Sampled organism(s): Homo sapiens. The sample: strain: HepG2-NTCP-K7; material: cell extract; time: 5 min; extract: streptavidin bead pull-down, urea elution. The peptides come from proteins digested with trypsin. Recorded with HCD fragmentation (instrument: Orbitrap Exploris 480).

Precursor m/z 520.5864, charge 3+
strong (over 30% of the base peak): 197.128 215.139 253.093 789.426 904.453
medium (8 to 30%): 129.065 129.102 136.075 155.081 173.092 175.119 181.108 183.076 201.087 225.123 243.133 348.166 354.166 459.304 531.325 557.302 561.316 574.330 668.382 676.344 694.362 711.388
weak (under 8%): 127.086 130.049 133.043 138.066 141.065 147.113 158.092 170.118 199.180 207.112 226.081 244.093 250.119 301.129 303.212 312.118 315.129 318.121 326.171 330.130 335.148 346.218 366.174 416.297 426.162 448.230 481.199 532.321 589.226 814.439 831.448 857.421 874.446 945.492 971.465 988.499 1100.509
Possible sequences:
#1 ELEAENYHDIK(carb)R [90%]
Modified residues: carbamylation on K11 | Share of listed intensity explained: 35% | Backbone bonds with an ion: 8 of 11 | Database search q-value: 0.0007 | Protein: Spectrin beta chain, non-erythrocytic 1 (SPTBN1, Q01082)
Fragment matches: immonium Y 136.075, y1-NH3+ 158.092, y1+ 175.119, a2+ 215.139, b2-H2O+ 225.123, b2+ 243.133, internal EAE-H2O 312.118, internal AEN 315.129, internal EAE 330.130, y2+ 346.218, b3-H2O+ 354.166, internal HDI 366.174, y3+ 459.304, y4-NH3+ 557.302, y4+ 574.330, y5-NH3+ 694.362, y5+ 711.388, y6-NH3+ 857.421, y6+ 874.446, y7-NH3+ 971.465, y7+ 988.499, y8-NH3+ 1100.509